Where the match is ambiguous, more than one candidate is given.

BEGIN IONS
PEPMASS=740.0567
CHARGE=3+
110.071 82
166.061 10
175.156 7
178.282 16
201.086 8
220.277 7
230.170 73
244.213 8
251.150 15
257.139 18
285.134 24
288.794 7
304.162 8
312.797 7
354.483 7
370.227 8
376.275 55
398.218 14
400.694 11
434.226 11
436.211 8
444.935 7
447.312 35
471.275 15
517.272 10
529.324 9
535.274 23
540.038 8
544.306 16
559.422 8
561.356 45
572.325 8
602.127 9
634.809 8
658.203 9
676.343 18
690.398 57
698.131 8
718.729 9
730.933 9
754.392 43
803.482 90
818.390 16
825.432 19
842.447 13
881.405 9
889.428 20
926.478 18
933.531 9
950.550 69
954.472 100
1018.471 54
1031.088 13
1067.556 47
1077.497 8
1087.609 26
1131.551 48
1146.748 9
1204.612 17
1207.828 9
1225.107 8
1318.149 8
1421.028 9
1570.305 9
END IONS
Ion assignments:
  376.275 y1
  447.312 y2
  561.356 y3
  690.398 y4
  803.482 y5
  950.550 y6
  1087.609 y7
  544.306 y7^2+
  842.447 y13^2+
  434.226 b2
  535.274 b3
  818.390 b6
  889.428 b7
  1018.471 b8
  1131.551 b9
  634.809 b10^2+
  933.531 y6-NH3
  370.227 b2-CH4SO
  471.275 b3-CH4SO
  754.392 b6-CH4SO
  825.432 b7-CH4SO
  954.472 b8-CH4SO
  1067.556 b9-CH4SO
  1204.612 b10-CH4SO
  718.729 precursor-CH4SO^3+
  201.086 internal-EA
  251.150 internal-IH
  257.139 internal-HF-CO
  285.134 internal-HF
  398.218 internal-IHF
  110.071 imm H
  230.170 whole tag
Possible identities: {"(tmt)-GM(ox)TPGEAEIHFLENAK(tmt)": "near certain, 99%"}
Modified residues: a TMT 6/10/11-plex tag on the N-terminus, oxidation on M2 and a TMT 6/10/11-plex tag on K16
Chemical formula: C92[13C]8H158N22[15N]2O30S
Error: -1.0 ppm
Intensity explained: 78%
Bonds covered: 12 of 15
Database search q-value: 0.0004
Source protein: Band 4.1-like protein 1 (Epb41l1, Q9Z2H5)
Neutral mass: 2217.148 Da
Order taken from the database: G1-M2, P4-E6

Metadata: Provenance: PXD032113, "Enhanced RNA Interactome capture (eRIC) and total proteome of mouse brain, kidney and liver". Taxon: Mus musculus. Sample details: strain: C57BL/6J; genotype: wild type. Enzymatic digestion was performed using trypsin. The mass spectrometer was Orbitrap Fusion Lumos.